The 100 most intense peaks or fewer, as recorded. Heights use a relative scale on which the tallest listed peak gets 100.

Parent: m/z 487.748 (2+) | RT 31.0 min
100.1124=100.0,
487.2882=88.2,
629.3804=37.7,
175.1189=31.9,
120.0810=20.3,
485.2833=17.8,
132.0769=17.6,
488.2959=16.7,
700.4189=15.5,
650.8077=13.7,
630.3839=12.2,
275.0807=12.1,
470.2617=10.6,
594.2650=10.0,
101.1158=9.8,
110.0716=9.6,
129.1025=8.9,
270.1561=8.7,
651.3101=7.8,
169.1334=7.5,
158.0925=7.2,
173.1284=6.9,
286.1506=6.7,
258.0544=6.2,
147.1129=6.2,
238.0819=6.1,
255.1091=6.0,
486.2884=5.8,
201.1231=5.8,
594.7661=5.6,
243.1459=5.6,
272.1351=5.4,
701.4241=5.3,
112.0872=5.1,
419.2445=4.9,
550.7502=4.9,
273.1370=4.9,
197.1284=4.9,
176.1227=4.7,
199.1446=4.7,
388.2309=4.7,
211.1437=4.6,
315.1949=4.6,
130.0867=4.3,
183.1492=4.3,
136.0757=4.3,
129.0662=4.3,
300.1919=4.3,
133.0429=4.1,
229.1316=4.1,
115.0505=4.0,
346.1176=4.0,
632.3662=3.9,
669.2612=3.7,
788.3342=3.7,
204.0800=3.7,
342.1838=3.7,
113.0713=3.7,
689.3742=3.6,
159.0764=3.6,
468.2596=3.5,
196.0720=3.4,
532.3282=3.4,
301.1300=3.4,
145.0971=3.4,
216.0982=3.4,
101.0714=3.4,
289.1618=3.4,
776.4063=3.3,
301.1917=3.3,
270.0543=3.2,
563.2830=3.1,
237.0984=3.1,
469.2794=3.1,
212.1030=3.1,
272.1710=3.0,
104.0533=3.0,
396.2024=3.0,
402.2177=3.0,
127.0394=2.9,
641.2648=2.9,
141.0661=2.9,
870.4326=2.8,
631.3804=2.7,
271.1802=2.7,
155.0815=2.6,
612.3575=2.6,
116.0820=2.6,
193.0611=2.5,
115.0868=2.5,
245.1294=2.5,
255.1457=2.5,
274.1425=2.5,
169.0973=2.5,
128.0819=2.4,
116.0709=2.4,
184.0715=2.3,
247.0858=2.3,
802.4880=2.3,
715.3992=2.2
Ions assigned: 175.12 [y1] | 419.24 [y3] | 532.33 [y4] | 629.38 [y5] | 315.19 [y5²⁺] | 700.42 [y6] | 275.08 [b2] | 346.12 [b3] | 158.09 [y1-NH3] | 402.22 [y3-NH3] | 612.36 [y5-NH3] | 258.05 [b2-NH3] | 247.09 [a2] | 342.18 [int PIM] | 104.05 [imm M] | 112.09 [imm R-NH3] | 133.04 [imm C(cam)] | 176.12 [y1 isotope] | 630.38 [y5 isotope] | 701.42 [y6 isotope]
Assignment: NC(+57.02)APIMLR
Match probability: 0.99
Next best: none in contention
Mods: carbamidomethylation on C2
Elemental formula: C40H71N13O11S2
Intensity explained: 23%
Cleavages seen: 5 of 7
Measured neutral mass: 973.481 Da
Order not shown by the fragments: N1-C2, M6-L7

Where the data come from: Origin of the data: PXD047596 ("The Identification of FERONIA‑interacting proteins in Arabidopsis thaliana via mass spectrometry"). Sample origin: Arabidopsis thaliana. The proteins had been digested by trypsin. Instrument: Q Exactive HF-X, HCD.